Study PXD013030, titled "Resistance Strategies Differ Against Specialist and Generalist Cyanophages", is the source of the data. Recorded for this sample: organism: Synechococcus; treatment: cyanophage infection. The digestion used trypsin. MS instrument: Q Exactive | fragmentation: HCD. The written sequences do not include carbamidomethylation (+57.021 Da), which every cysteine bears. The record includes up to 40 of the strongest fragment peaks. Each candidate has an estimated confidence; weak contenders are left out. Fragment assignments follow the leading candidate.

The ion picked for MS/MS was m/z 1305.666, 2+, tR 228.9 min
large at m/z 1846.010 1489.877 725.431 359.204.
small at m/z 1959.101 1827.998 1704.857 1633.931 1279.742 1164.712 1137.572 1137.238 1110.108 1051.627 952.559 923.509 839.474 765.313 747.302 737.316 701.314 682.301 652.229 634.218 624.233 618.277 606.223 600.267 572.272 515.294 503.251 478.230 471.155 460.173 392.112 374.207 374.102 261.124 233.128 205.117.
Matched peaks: 1846.010 is y18; 359.204 is y3; 725.431 is y7; 765.313 is b6; 374.102 is b3-H2O; 634.218 is b5-H2O; 652.229 is b5; 392.112 is b3; 839.474 is y8; 701.314 is b6-CH4SO; 1633.931 is y16; 952.559 is y9; 923.509 is y18(2+); 1051.627 is y10; 515.294 is y5; 1164.712 is y11; 233.128 is internal PY-CO; 1110.108 is y21(2+); 261.124 is internal PY; 1959.101 is y19; 374.207 is internal PYL; 737.316 is a6; 624.233 is a5; 747.302 is b6-H2O; 1279.742 is y12; 1827.998 is y18-H2O; 471.155 is b4-H2O
Match: EDM(ox)PYLPDGTPVDIVLNPLGVPSR
Certainty: 99%
Modified residues: oxidation on M3
Share of listed intensity explained: 81%
Precursor neutral mass: 2609.317 Da
Order taken from the database: E1-M3, P4-Y5, P7-D8, G9-V12, P18-L19, G20-V21, P22-R24